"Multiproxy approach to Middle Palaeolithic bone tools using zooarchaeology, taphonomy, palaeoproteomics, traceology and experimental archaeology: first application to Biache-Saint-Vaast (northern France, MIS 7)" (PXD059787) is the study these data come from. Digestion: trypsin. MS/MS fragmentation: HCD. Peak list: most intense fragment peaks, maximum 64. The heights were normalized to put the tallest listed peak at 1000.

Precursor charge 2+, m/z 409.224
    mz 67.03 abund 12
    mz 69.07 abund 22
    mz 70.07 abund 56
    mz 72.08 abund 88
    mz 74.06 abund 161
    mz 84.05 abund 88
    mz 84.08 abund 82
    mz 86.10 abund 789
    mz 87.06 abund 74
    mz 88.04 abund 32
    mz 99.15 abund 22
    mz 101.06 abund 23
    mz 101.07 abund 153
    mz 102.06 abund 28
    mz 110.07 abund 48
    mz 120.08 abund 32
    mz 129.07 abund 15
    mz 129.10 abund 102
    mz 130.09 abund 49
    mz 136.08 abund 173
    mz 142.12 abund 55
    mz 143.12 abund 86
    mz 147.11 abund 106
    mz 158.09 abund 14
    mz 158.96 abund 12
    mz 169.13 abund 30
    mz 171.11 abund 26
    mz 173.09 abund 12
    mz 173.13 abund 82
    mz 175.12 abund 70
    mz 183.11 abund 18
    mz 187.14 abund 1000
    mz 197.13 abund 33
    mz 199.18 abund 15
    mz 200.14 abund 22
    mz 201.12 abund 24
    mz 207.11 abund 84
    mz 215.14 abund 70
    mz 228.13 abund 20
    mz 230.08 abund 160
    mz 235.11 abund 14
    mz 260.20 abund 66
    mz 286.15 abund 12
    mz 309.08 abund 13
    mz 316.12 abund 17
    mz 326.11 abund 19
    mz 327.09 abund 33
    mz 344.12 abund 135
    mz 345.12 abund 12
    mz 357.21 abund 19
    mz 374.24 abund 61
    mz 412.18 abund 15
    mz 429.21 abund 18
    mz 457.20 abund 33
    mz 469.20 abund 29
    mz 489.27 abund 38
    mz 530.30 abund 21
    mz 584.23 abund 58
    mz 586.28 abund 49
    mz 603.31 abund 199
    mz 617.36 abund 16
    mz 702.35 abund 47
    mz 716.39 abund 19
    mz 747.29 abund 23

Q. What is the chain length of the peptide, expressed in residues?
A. Number of residues: 7.

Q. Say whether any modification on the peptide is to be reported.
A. No modifications to list.

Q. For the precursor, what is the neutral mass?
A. By the relation M = (m/z − 1.00728) × 2, M is 816.433 Da.

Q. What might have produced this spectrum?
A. TINDNLK
How sure: 99%
Other contenders: n/a

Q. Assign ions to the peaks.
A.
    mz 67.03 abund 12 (?)
    mz 69.07 abund 22 (?)
    mz 70.07 abund 56 (?)
    mz 72.08 abund 88 (?)
    mz 74.06 abund 161 (a1)
    mz 84.05 abund 88 (?)
    mz 84.08 abund 82 (immonium K-NH3)
    mz 86.10 abund 789 (immonium L/I)
    mz 87.06 abund 74 (immonium N)
    mz 88.04 abund 32 (immonium D)
    mz 99.15 abund 22 (?)
    mz 101.06 abund 23 (?)
    mz 101.07 abund 153 (?)
    mz 102.06 abund 28 (?)
    mz 110.07 abund 48 (?)
    mz 120.08 abund 32 (?)
    mz 129.07 abund 15 (?)
    mz 129.10 abund 102 (y1-H2O)
    mz 130.09 abund 49 (y1-NH3)
    mz 136.08 abund 173 (?)
    mz 142.12 abund 55 (?)
    mz 143.12 abund 86 (?)
    mz 147.11 abund 106 (y1)
    mz 158.09 abund 14 (?)
    mz 158.96 abund 12 (?)
    mz 169.13 abund 30 (?)
    mz 171.11 abund 26 (?)
    mz 173.09 abund 12 (?)
    mz 173.13 abund 82 (?)
    mz 175.12 abund 70 (?)
    mz 183.11 abund 18 (?)
    mz 187.14 abund 1000 (a2)
    mz 197.13 abund 33 (b2-H2O)
    mz 199.18 abund 15 (?)
    mz 200.14 abund 22 (internal-IN-CO)
    mz 201.12 abund 24 (?)
    mz 207.11 abund 84 (?)
    mz 215.14 abund 70 (b2)
    mz 228.13 abund 20 (internal-IN)
    mz 230.08 abund 160 (internal-ND)
    mz 235.11 abund 14 (?)
    mz 260.20 abund 66 (y2)
    mz 286.15 abund 12 (?)
    mz 309.08 abund 13 (?)
    mz 316.12 abund 17 (?)
    mz 326.11 abund 19 (?)
    mz 327.09 abund 33 (?)
    mz 344.12 abund 135 (internal-NDN)
    mz 345.12 abund 12 (?)
    mz 357.21 abund 19 (y3-NH3)
    mz 374.24 abund 61 (y3)
    mz 412.18 abund 15 (?)
    mz 429.21 abund 18 (?)
    mz 457.20 abund 33 (internal-INDN)
    mz 469.20 abund 29 (?)
    mz 489.27 abund 38 (y4)
    mz 530.30 abund 21 (?)
    mz 584.23 abund 58 (?)
    mz 586.28 abund 49 (y5-NH3)
    mz 603.31 abund 199 (y5)
    mz 617.36 abund 16 (?)
    mz 702.35 abund 47 (?)
    mz 716.39 abund 19 (y6)
    mz 747.29 abund 23 (?)

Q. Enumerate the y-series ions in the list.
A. y1, y2, y3, y4, y5 and y6.

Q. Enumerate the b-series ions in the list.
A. b2.